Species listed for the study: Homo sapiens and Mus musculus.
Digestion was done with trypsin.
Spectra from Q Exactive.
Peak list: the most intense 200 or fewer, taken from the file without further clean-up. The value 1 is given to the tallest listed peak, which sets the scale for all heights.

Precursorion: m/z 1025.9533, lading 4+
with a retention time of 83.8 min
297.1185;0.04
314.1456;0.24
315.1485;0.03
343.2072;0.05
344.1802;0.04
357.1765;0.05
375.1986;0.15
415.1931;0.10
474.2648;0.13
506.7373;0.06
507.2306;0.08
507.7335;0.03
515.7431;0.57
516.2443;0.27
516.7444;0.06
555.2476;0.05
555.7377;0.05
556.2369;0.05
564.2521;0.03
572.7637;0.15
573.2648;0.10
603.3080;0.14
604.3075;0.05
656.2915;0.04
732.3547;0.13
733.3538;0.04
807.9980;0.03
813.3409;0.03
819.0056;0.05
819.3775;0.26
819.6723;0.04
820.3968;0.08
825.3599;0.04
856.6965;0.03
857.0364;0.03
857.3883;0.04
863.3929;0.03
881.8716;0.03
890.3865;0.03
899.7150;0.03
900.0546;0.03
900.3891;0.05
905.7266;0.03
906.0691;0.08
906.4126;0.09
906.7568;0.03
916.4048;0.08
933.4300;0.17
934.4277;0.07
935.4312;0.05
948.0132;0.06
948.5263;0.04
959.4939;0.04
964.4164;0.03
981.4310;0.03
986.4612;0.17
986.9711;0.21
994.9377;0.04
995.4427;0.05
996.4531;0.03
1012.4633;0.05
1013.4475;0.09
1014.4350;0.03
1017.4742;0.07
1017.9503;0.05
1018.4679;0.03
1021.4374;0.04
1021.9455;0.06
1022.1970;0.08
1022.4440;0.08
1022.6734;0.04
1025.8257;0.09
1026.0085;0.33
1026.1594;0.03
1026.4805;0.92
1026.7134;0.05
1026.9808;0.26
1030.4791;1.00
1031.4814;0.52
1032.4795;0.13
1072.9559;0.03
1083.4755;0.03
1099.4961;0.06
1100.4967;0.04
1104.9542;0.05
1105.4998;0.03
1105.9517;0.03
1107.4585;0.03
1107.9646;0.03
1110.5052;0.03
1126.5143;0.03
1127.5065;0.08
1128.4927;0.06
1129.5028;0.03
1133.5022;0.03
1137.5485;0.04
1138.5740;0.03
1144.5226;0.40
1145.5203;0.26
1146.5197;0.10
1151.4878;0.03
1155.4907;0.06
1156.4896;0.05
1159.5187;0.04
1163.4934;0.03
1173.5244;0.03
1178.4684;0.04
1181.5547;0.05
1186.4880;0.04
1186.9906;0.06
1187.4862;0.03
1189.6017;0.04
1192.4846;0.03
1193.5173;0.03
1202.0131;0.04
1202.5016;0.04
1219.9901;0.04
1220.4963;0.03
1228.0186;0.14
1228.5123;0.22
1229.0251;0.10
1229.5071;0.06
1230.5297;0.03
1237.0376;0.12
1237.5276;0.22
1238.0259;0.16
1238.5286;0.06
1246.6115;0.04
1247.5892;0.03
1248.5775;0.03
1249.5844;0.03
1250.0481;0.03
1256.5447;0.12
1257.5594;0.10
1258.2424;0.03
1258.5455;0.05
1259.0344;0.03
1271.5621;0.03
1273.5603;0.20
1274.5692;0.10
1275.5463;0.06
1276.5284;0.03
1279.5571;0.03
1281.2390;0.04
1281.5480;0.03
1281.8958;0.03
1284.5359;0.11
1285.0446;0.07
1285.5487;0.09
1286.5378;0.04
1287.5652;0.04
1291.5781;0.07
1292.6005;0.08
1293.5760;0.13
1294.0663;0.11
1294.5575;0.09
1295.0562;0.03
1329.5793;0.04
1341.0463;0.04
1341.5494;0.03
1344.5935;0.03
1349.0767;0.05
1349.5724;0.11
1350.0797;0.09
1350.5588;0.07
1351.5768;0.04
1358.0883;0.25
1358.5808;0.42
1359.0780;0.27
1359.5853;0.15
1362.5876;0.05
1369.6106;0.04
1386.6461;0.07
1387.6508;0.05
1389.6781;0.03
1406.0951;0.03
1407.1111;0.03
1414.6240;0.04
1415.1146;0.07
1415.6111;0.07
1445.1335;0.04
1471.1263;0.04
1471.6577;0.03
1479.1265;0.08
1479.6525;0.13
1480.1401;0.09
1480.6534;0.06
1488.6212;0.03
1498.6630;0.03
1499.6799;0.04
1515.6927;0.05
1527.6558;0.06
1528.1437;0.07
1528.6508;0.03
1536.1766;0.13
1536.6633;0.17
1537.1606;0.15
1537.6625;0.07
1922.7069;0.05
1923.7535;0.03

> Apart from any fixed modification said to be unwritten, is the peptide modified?
No.

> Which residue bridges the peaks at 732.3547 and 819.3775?
Delta = 87.0228; match: serine (S) (residue mass 87.0320).

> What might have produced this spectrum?
NQATSATSEKDNDDDQSDKGTYTIELENPNSEEVEAR
Probability: 99%

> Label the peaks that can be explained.
b3-NH3 (297.12), b3 (314.15), b3 M+1 (315.15), internal-TIE (344.18), internal-LEN (357.18), y3 (375.20), b4 (415.19), y4 (474.26), y9-H2O 2+ (506.74), y9-NH3 2+ (507.23), y9-NH3 2+ M+1 (507.73), y9 2+ (515.74), y9 2+ M+1 (516.24), y9 2+ M+2 (516.74), b6-H2O (555.25), y10-NH3 2+ (564.25), y10 2+ (572.76), y10 2+ M+1 (573.26), y5 (603.31), y5 M+1 (604.31), b7-H2O (656.29), y6 (732.35), y6 M+1 (733.35), y7 (819.38), b9 (890.39), b25 3+ (905.73), b25 3+ M+1 (906.07), y8-NH3 (916.40), y8 (933.43), y8 M+1 (934.43), y8 M+2 (935.43), y9-H2O (1012.46), y9-NH3 (1013.45), y18-NH3 2+ (1017.47), precursor-H2O 4+ (1021.44), y9 (1030.48), y9 M+1 (1031.48), y9 M+2 (1032.48), b21 2+ (1104.95), y10-H2O (1126.51), y10-NH3 (1127.51), b11 (1133.50), y10 (1144.52), y10 M+1 (1145.52), y10 M+2 (1146.52), b22 2+ (1186.49), b22 2+ M+1 (1186.99), b22 2+ M+2 (1187.49), b23-H2O 2+ (1228.02), b23-H2O 2+ M+1 (1228.51), b12-NH3 (1230.53), b23 2+ (1237.04), y11-NH3 (1256.54), y11 (1273.56), y11 M+1 (1274.57), b24-H2O 2+ (1284.54), b24-H2O 2+ M+1 (1285.04), b24-H2O 2+ M+2 (1285.55), b24 2+ (1293.58), y36 3+ (1329.58), b25-H2O 2+ (1349.08), b25-NH3 2+ (1349.57), b25-NH3 2+ M+1 (1350.08), b25 2+ (1358.09), b25 2+ M+1 (1358.58), b25 2+ M+2 (1359.08), b25 2+ M+3 (1359.59), b13 (1362.59), y12-NH3 (1369.61), y12 (1386.65), y12 M+1 (1387.65), b26-NH3 2+ (1406.10), b26 2+ (1414.62), b26 2+ M+1 (1415.11), b26 2+ M+2 (1415.61), b27 2+ (1479.13), y13-NH3 (1498.66), y13 (1515.69), b28-NH3 2+ (1527.66), b28 2+ (1536.18)